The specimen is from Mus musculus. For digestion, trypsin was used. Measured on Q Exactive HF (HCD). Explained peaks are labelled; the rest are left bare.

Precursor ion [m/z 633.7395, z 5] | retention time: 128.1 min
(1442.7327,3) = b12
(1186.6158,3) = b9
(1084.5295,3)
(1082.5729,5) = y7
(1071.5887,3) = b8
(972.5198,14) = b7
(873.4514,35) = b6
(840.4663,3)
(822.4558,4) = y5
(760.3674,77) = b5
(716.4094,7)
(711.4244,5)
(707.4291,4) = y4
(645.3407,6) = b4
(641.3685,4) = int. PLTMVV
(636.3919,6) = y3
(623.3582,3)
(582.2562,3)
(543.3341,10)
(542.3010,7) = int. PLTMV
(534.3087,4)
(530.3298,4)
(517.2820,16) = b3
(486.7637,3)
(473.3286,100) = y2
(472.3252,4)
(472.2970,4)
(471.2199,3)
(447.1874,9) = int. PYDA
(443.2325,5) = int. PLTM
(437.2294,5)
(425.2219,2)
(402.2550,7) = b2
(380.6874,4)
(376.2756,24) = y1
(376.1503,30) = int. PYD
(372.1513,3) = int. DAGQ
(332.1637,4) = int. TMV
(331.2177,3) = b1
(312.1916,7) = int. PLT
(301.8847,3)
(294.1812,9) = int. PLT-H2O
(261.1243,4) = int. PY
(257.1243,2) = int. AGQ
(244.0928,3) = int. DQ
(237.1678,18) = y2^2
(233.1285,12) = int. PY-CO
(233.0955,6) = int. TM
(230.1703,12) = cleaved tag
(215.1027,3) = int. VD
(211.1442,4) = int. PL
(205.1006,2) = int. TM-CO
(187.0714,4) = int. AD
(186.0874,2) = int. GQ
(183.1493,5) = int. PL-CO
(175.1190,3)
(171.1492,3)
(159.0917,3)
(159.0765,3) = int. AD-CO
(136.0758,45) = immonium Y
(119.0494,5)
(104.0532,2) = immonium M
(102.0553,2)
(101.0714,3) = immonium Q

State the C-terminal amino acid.
That is lysine (K).

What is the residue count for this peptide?
25 amino acid residues.

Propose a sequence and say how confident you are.
[+229.1629]-TADQDLVVDAGQPLTMVVPYDAYPK[+229.1629] - 99%
Probable co-eluting peptide: [+229.1629]-LEAPAEEDVWEILR/3 at m/z 633.67, with y1 175.1190, b2 472.2970, y4 530.3298, b3 543.3341, b5 711.4244, y5 716.4094, b6 840.4663, b8 1084.5295